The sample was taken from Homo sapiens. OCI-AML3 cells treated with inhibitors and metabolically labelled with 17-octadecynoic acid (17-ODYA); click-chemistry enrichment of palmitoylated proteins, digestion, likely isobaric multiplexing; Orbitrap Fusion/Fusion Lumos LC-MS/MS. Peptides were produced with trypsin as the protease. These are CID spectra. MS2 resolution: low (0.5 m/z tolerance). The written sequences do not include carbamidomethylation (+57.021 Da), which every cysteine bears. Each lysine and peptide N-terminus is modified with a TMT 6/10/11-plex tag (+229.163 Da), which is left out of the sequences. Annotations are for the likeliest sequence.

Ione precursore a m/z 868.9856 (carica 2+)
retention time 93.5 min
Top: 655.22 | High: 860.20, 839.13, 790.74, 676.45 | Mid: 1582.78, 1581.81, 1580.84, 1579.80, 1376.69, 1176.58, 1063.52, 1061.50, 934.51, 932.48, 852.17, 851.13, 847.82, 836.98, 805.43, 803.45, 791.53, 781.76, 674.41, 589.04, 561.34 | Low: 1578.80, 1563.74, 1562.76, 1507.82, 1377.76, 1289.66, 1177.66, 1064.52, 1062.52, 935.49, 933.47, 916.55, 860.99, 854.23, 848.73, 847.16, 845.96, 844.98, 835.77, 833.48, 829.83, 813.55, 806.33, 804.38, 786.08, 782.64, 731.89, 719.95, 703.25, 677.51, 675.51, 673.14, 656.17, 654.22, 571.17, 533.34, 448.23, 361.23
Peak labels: 860.20: prec-H2O++, 676.45: y4+, 1061.50: b7+, 803.45: b5+, 934.51: y6+, 1176.58: y8+, 674.41: b4+, 932.48: b6+, 1063.52: y7+, 805.43: y5+, 561.34: b3+, 1376.69: y10+, 589.04: y8++, 448.23: b2+, 1062.52: b7+ M+1, 1177.66: y8+ M+1, 1562.76: b10+, 677.51: y4+ M+1, 361.23: b1+, 804.38: b5+ M+1, 1289.66: y9+, 1064.52: y7+ M+1, 935.49: y6+ M+1, 806.33: y5+ M+1, 933.47: b6+ M+1, 916.55: y6-H2O+, 1563.74: b10+ M+1, 533.34: a3+, 1377.76: y10+ M+1, 675.51: b4+ M+1
Best match: MSLIEEEGSKR
Reliability: 0.99
Cleavages seen: 8 of 10 | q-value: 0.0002 | Protein match: Glycogen phosphorylase, liver form (PYGL, P06737) | Location: 429-439